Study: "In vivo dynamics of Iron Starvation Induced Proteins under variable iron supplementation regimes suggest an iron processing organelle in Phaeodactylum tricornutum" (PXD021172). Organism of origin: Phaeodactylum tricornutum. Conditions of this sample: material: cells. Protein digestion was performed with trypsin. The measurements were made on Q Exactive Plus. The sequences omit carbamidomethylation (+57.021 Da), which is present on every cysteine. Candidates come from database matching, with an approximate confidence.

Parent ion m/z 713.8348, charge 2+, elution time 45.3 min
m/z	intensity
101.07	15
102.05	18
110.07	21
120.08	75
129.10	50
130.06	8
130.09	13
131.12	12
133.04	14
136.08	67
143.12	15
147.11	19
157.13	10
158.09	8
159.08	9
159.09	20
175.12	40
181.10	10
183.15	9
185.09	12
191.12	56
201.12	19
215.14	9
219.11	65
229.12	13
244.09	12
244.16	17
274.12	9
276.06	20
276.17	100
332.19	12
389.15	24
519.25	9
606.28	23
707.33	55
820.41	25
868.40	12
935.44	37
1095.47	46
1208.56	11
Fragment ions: [(175.12, "y1"), (276.17, "y2"), (519.25, "y5"), (606.28, "y6"), (707.33, "y7"), (820.41, "y8"), (935.44, "y9"), (1095.47, "y10"), (219.11, "b2"), (332.19, "b3"), (158.09, "y1-NH3"), (191.12, "a2"), (159.08, "SA internal"), (201.12, "DI-CO internal"), (215.14, "IT internal"), (229.12, "DI internal"), (244.09, "AGD internal"), (274.12, "IC internal"), (276.06, "CD internal"), (389.15, "ICD internal"), (120.08, "F immonium"), (133.04, "C(cam) immonium")]
Best candidate: AFICDITSAGDTR
Chance of being right: 99%
Modifications: only the fixed ones | Formula: C59H95N17O22S | Precursor mass error: -0.5 ppm | Matched intensity: 67% | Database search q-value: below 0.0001 | From protein: Uncharacterized protein (PTTT1_LOCUS44471, A0A8J9XBA4) | Residues the ladder does not order: A1-F2, A9-D11